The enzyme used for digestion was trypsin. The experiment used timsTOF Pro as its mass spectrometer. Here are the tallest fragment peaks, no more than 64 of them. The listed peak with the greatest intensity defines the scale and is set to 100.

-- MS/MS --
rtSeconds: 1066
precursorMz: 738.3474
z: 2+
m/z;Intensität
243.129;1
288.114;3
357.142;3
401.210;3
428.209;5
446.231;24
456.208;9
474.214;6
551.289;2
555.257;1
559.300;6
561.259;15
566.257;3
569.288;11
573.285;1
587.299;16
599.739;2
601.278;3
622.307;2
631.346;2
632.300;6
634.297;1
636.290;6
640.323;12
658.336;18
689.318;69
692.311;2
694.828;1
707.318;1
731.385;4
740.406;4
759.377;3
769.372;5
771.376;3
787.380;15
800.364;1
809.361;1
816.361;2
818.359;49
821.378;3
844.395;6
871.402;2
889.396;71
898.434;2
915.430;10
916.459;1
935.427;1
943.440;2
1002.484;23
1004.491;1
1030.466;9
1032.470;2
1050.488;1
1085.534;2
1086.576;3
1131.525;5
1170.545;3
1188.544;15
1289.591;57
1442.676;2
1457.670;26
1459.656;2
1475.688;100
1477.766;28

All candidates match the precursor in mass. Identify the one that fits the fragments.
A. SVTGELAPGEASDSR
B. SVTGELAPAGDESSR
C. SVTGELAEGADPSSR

C, sequence SVTGELAEGADPSSR. Tally of matched b and y ions: 11 for A, 11 for B and 19 for C.

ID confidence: confident
Ion assignments: 446.231 -> y(4), 561.259 -> y(5), 632.300 -> y(6), 689.318 -> y(7), 818.359 -> y(8), 889.396 -> y(9), 1002.484 -> y(10), 1131.525 -> y(11), 566.257 -> y(11)++, 1188.544 -> y(12), 1289.591 -> y(13), 694.828 -> y(14)++, 474.214 -> b(5), 587.299 -> b(6), 658.336 -> b(7), 787.380 -> b(8), 844.395 -> b(9), 915.430 -> b(10), 1030.466 -> b(11), 800.364 -> y(8)-H2O, 871.402 -> y(9)-H2O, 1170.545 -> y(12)-H2O, 636.290 -> y(13)-H2O++, 456.208 -> b(5)-H2O, 569.288 -> b(6)-H2O, 640.323 -> b(7)-H2O, 769.372 -> b(8)-H2O, 1475.688 -> parent